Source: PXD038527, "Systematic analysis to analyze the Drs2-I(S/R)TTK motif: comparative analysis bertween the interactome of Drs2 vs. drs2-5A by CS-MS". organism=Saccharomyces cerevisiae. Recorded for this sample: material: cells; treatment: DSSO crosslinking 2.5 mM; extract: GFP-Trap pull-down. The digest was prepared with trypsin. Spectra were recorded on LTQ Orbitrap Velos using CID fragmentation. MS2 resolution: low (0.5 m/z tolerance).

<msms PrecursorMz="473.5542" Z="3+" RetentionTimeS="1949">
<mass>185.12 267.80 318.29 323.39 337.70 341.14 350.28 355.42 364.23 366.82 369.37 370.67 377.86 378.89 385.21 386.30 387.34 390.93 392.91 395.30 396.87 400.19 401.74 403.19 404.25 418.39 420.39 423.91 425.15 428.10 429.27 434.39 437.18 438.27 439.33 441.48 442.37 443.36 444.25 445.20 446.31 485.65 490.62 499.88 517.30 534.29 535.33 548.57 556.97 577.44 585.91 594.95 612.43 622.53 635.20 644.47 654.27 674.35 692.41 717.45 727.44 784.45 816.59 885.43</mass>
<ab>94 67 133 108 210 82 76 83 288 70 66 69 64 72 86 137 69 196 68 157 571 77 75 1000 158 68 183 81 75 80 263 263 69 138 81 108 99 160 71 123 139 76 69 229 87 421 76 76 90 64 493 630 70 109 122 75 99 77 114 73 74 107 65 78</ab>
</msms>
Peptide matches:
* LVHDFN(+0.98)GTMNNR - 0.98
Modifications: deamidation on N6
Elemental formula: C59H91N19O20S
Monoisotopic mass: 1417.6408 Da
Precursor error: -0.1 ppm
Matched intensity: 47%
Protein's organism: Saccharomyces cerevisiae
Peak annotations: 185.12 a2, 267.80 y4++, 318.29 y5++, 350.28 b3, 355.42 b6-H2O++, 364.23 b6++, 385.21 y3-H2O, 392.91 b7++, 403.19 y3, 434.39 b8-H2O++, 443.36 b8++, 499.88 b9-H2O++, 517.30 y4-NH3, 534.29 y4, 556.97 b10-H2O++, 594.95 y10-H2O++, 612.43 b5, 635.20 y5, 674.35 y6-H2O, 692.41 y6, 727.44 b6, 784.45 b7, 885.43 b8